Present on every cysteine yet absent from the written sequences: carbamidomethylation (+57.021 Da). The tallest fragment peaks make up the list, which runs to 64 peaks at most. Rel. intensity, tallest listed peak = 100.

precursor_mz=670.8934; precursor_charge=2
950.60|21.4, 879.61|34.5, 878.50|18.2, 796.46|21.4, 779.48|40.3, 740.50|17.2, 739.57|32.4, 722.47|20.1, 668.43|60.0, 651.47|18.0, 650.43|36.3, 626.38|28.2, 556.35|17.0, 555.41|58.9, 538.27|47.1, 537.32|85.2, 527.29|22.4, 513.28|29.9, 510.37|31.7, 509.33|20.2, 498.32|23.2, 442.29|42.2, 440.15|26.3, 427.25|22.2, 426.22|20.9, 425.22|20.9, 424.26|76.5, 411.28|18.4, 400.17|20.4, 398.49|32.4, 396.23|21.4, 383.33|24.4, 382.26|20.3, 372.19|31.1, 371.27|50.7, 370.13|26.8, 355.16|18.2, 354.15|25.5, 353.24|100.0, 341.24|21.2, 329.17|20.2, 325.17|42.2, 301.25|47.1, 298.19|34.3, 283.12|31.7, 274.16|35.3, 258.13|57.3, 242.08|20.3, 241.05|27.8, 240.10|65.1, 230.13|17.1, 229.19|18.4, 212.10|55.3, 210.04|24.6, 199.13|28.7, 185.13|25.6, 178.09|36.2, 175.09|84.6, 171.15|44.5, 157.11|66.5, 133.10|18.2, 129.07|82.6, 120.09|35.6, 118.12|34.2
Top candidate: EQLALIAGTAVVGV (confident)
Mods: none; Precursor error: +0.8 ppm; Matched intensity: 46%; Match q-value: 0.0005; Peptide ends: one end was not made by the enzyme; Stretches of unproven order: E1-Q2, T9-V11
Identified fragments:
mz,ion
118.12,y1
175.09,y2
274.16,y3
258.13,b2
371.27,b3
442.29,b4
555.41,b5
668.43,b6
739.57,b7
796.46,b8
157.11,y2-H2O
426.22,y5-H2O
427.25,y5-NH3
240.10,b2-H2O
353.24,b3-H2O
424.26,b4-H2O
537.32,b5-H2O
650.43,b6-H2O
722.47,b7-NH3
950.60,b10-H2O
527.29,a5 or y6-H2O
556.35,b5 M+1
740.50,b7 M+1

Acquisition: The protease used was trypsin. The technique used to fragment the peptides was HCD. MS2 resolution: low (0.5 m/z tolerance).